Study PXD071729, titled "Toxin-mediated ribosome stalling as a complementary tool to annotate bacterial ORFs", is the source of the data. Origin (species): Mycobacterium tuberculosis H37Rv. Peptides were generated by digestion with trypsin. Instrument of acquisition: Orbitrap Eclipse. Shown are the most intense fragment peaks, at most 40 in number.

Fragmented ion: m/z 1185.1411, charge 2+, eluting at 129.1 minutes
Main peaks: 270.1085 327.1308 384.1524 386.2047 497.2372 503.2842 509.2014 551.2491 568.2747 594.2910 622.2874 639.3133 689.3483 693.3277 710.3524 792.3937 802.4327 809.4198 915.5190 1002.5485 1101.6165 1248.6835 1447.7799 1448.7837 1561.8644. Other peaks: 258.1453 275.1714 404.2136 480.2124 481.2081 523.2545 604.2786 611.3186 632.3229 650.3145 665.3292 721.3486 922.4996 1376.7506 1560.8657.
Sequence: AAGPDNLAVIAQFVSLLGEVEQK - 0.99
Theoretical neutral mass: 2368.2638 Da
Precursor mass error: +1.6 ppm
Backbone bonds with an ion: 15 of 22
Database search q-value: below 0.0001
From protein: S-adenosylmethionine-dependent methyltransferase Rv2258c (Rv2258c, O53532)
Protein's organism: Mycobacterium tuberculosis
Neutral mass: 2368.268 Da
Explained peaks:
258.1453	y2-NH3
270.1085	int GPD
275.1714	y2
327.1308	int PDN
384.1524	int GPDN
386.2047	y3-H2O
404.2136	y3
503.2842	y4
509.2014	b6-NH3
611.3186	a7
622.2874	b7-NH3
632.3229	y5
639.3133	b7
689.3483	y6
693.3277	b8-NH3
710.3524	b8
792.3937	b9-NH3
802.4327	y7
809.4198	b9
915.5190	y8
922.4996	b10
1002.5485	y9
1101.6165	y10
1248.6835	y11
1376.7506	y12
1447.7799	y13
1448.7837	y13 iso1
1560.8657	y14
1561.8644	y14 iso1